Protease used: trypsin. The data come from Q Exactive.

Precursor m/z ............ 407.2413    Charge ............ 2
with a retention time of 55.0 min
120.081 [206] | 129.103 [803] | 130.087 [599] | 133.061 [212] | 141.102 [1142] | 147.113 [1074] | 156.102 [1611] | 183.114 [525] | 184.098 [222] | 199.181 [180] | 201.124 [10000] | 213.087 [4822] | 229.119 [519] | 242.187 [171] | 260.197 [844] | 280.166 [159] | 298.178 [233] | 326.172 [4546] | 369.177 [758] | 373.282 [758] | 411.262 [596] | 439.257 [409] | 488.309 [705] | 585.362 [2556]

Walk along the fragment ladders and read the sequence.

Precursor record: m/z 407.2413 | charge 2+ | neutral mass 812.468 Da.

The y ions, taken from the C-terminus, build up from water plus a proton (19.018):
y1 147.113: +128.095 = K
y2 260.197: +113.084 = L/I
y3 373.282: +113.085 = L/I
y4 488.309: +115.027 = D
y5 585.362: +97.053 = P
From: last y ion; to: whole peptide (MH+); difference: 228.11 = maybe D + L/I, or E + V; order not shown

b-ion series, N-terminus onward, starting at 1.007 (a proton):
b2 229.119: +228.112 = maybe D + L/I, or E + V, or M + P; order not shown
b3 326.172: +97.053 = P

Together the steps give <gap 228.112>PDLLK, with each open stretch written as its mass. I and L are not distinguished.

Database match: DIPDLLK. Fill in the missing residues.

DI accounts for the 228.112 gap (calc. 228.111).
Total: 812.464 Da calculated, 812.468 Da from the precursor.

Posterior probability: 99%
Labelled peaks: y1-H2O+ at 129.103, y1-NH3+ at 130.087, y1+ at 147.113, a2+ at 201.124, internal PD at 213.087, b2+ at 229.119, y2-H2O+ at 242.187, y2+ at 260.197, a3+ at 298.178, b3+ at 326.172, y3+ at 373.282, internal IPDL at 439.257, y4+ at 488.309, y5+ at 585.362